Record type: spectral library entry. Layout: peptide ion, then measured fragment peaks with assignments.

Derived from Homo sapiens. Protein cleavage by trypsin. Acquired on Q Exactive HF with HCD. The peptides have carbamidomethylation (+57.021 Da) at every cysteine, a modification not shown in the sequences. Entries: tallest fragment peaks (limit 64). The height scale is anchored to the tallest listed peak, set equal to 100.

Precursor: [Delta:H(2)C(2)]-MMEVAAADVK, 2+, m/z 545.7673
120.080 5
129.102 19 y1-H2O
130.068 100 a1
130.086 14 y1-NH3
136.075 18
143.081 8 internal AA
143.117 3 internal VA-CO
147.112 24 y1
155.117 3
158.063 12 b1
159.091 3
162.091 6
171.112 4 internal VA
173.092 4
175.015 3
175.118 14
183.112 6
185.128 5
187.090 3
197.128 5
201.123 6 internal EV-CO
214.118 5 internal AAA
215.139 6
228.170 3 y2-H2O
229.118 5 internal EV
242.150 3 internal VAA
246.181 21 y2
249.123 7
255.133 5
258.108 7 internal AAD
260.197 3
261.108 33 a2
282.144 4 internal EVA-H2O
286.139 2 internal ADV
286.176 5
287.106 5
289.103 19 b2
300.155 7 internal EVA
329.145 14 internal AAAD
329.182 3
342.165 3
353.181 3
357.176 4 internal AADV
361.207 6 y3
371.191 3 internal EVAA
400.218 2
418.145 20 b3
428.213 4
432.245 5 y4
503.281 8 y5
517.214 7 b4
566.291 4
574.318 10 y6
607.282 3
608.284 7
642.428 4
673.385 5 y7
679.376 3
721.367 4
750.413 3
802.429 5 y8
814.473 5
837.447 3
847.465 2
Confidence in the match: 0.90